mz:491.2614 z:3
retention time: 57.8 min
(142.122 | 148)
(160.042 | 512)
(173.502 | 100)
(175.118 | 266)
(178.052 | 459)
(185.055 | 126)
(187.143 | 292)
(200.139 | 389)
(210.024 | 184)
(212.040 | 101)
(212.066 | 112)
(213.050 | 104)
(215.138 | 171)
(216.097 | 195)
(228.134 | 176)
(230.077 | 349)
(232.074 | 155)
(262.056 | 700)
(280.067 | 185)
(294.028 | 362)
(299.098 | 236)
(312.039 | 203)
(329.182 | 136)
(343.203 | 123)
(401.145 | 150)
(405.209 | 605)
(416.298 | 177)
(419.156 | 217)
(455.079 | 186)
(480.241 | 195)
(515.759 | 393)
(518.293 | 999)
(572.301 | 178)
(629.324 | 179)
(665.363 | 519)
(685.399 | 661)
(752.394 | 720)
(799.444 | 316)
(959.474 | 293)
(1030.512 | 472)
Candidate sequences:
- LTNIAC[Carbamidomethyl]NPGDKLR (confident, 99%)
PTMs: carbamidomethylation on C6
Molecular formula: C61H106N20O20S
Mass error: +0.7 ppm
Matched intensity: 35%
Order not shown by the fragments: L1-T2, P8-D10, K11-L12
Fragment assignments: y1 (175.118); a2 (187.143); y3-NH3^2 (200.139); b2 (215.138); b3 (329.182); y6^2 (343.203); y3 (416.298); y8^2 (480.241); y9^2 (515.759); y10^2 (572.301); y11^2 (629.324); y6 (685.399); y7 (799.444); y8 (959.474); y9 (1030.512)
Likely interfering peptide: DNSFITER, 2+, precursor 491.24. Ions: b2 (230.077); y3 (405.209); y4 (518.293); y5 (665.363); y6 (752.394)

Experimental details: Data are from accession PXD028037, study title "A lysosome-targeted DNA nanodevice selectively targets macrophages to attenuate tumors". The sample comes from Mus musculus. Protease: trypsin. Measured on Orbitrap Fusion Lumos (HCD).